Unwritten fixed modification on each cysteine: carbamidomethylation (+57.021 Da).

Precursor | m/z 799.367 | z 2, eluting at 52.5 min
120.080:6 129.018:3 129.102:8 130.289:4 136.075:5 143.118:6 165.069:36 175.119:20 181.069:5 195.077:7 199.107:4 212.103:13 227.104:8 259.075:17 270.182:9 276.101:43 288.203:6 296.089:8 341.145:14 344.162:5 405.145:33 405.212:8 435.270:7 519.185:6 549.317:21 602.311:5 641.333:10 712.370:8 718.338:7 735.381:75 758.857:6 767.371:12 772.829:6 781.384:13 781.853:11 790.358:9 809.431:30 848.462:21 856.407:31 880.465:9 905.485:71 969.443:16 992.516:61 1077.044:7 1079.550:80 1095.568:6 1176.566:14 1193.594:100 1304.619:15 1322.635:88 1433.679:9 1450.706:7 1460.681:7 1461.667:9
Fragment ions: y1 (175.12), y2 (288.20), y3 (435.27), y4 (549.32), y6 (735.38), y7 (848.46), y8 (905.49), y9 (992.52), y10 (1079.55), y11 (1193.59), y12 (1322.64), y13 (1450.71), b2 (276.10), b3 (405.15), b4 (519.19), y11-NH3 (1176.57), y12-H2O (1304.62), y13-NH3 (1433.68), b2-CH4SO (212.10), b2-NH3 (259.08), b3-CH4SO (341.15), precursor-CH4SO²⁺ (767.37), precursor-H2O²⁺ (790.36), imm. F (120.08)
Interpretation: M(+15.99)QENSSGLGENFIR
Probability correct: 99%
Modified residues: oxidation on M1; Formula: C65H104N20O25S; Monoisotopic mass: 1596.7202 Da; Backbone bonds with an ion: 12 of 13; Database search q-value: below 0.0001; Taxon: Toxoplasma gondii; Measured neutral mass: 1596.719 Da

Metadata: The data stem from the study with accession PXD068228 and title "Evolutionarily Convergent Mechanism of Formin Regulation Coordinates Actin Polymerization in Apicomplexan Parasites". Species sampled: Toxoplasma gondii ME49. Experimental condition: strain: ME49; extract: in-gel tryptic digest. The protease here was trypsin. Acquired on Orbitrap Eclipse.